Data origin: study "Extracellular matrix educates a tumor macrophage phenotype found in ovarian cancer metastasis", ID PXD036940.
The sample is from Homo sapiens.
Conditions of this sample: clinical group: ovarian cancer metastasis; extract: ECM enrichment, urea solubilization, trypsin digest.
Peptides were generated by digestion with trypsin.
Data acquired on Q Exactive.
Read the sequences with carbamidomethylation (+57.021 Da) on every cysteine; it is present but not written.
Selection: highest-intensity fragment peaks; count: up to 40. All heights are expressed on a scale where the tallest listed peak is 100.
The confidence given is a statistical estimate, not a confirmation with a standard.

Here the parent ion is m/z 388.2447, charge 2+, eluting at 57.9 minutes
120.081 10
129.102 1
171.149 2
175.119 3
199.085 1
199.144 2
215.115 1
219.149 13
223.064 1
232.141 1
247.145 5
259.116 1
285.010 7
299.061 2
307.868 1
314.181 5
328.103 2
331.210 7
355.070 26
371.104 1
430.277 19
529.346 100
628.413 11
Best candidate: FVVVVGR, probability 99%
Mods: none
Calculated monoisotopic mass: 774.4752 Da
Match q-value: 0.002
Protein match: Collagen alpha-1(VI) chain (COL6A1, P12109)
Protein positions: 970-976
Organism: Homo sapiens
Precursor neutral mass: 774.475 Da
Peptide ends: one end was not made by the enzyme
Residues whose order the peaks leave open: none
Fragment assignments: 120.08 imm. F, 171.15 internal VV-CO, 175.12 y1+, 199.14 internal VV, 215.12 y2-NH3+, 219.15 a2+, 232.14 y2+, 247.15 b2+, 314.18 y3-NH3+, 331.21 y3+, 430.28 y4+, 529.35 y5+, 628.41 y6+